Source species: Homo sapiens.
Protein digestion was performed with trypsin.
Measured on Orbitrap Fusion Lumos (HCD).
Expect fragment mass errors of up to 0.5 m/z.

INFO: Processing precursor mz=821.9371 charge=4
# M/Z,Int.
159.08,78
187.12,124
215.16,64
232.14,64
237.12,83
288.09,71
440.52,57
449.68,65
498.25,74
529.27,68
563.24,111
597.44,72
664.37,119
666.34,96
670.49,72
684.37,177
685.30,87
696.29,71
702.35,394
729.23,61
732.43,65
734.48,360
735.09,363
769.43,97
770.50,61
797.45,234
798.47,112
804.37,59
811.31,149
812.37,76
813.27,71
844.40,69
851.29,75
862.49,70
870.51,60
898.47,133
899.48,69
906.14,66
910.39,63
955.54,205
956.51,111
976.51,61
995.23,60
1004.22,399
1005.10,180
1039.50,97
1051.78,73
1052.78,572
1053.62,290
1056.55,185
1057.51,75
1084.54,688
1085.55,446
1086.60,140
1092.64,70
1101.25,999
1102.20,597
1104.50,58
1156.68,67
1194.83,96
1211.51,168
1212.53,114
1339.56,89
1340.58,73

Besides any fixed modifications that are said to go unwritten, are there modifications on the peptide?
None to report.

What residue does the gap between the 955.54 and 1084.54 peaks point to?
The spacing of 129.00 matches glutamate (E), whose residue mass is 129.04.

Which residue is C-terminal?
Arginine (R)

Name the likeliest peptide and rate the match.
1. LRLDVSITGEPPPVATWLKGDEVFTTTEGR - 99%

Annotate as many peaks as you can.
[(159.08, "immonium W"), (215.16, "y2-NH3"), (232.14, "y2"), (449.68, "b8++"), (498.25, "b4"), (563.24, "y5"), (597.44, "b5"), (664.37, "y6"), (666.34, "b6-H2O"), (670.49, "y12++"), (684.37, "b6"), (685.30, "b6 13C"), (702.35, "y19+++"), (734.48, "y20+++"), (769.43, "a7"), (797.45, "b7"), (798.47, "b7 13C"), (811.31, "y7"), (812.37, "y7 13C"), (898.47, "b8"), (899.48, "b8 13C"), (906.14, "y16++"), (910.39, "y8"), (955.54, "b9"), (956.51, "b9 13C"), (1004.22, "y18++"), (1039.50, "y9"), (1052.78, "y19++"), (1056.55, "a10"), (1084.54, "b10"), (1085.55, "b10 13C"), (1101.25, "y20++"), (1156.68, "y21-H2O++"), (1211.51, "y11"), (1212.53, "y11 13C"), (1339.56, "y12"), (1340.58, "y12 13C")]